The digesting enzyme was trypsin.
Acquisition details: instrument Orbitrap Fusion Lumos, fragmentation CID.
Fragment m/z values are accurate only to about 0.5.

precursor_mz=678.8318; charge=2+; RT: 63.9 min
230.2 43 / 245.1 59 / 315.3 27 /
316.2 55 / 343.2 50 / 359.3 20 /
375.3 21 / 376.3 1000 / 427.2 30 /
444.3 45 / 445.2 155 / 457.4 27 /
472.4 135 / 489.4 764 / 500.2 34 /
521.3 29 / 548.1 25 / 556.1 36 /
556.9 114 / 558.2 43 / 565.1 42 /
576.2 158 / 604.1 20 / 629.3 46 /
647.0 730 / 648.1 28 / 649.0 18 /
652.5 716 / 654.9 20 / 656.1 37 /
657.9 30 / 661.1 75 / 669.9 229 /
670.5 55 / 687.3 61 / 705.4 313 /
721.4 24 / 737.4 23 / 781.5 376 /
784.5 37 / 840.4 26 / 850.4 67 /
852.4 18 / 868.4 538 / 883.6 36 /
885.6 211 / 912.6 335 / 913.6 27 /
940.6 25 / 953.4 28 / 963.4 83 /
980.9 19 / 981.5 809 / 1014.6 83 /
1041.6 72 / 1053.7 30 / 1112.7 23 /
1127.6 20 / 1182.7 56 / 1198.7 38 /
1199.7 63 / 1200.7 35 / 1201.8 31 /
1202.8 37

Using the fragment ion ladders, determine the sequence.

For precursor m/z 678.8318 and charge 2+: neutral mass 1355.649 Da.

Take water plus a proton (19.018) as the start and read the y series from the C-terminus:
y1 376.3: +357.3 = K(+229.16)
y2 489.4: +113.1 = L/I
y3 652.5: +163.1 = Y
y4 781.5: +129.0 = E
y5 912.6: +131.1 = M
y6 1041.6: +129.0 = E
y7 1112.7: +71.1 = A
Between the last y ion and the whole peptide (MH+): 244.0 = a mass that would fit D + E, or F + P, or L/I + M, or M(+15.99) + P

From the N-terminus, the b series, with one proton (1.007) as its origin:
b2 245.1: +244.1 = a mass that would fit D + E, or F + P, or L/I + M, or M(+15.99) + P
b3 316.2: +71.1 = A
b4 445.2: +129.0 = E
b5 576.2: +131.0 = M
b6 705.4: +129.2 = E
b7 868.4: +163.0 = Y
b8 981.5: +113.1 = L/I
What remains between the final b ion and the whole peptide (MH+, less water)? 357.1 = K(+229.16)

These singly charged ions give only part of the sequence: <244.1>AEMEYLK(tmt). Read L as L or I.

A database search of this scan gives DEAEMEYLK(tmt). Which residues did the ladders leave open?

DE accounts for the 244.1 gap (calc. 244.070).
Calculated mass 1355.648 Da; observed 1355.649 Da.

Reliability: 0.99
Assigned peaks:
  245.1 b2
  316.2 b3
  359.3 y1-NH3
  376.3 y1
  427.2 b4-H2O
  445.2 b4
  472.4 y2-NH3
  489.4 y2
  521.3 y6++
  556.9 y7++
  558.2 b5-H2O
  576.2 b5
  652.5 y3
  669.9 p-H2O++
  687.3 b6-H2O
  705.4 b6
  781.5 y4
  840.4 a7
  850.4 b7-H2O
  868.4 b7
  912.6 y5
  913.6 y5 M+1
  953.4 a8
  963.4 b8-H2O
  981.5 b8
  1041.6 y6
  1112.7 y7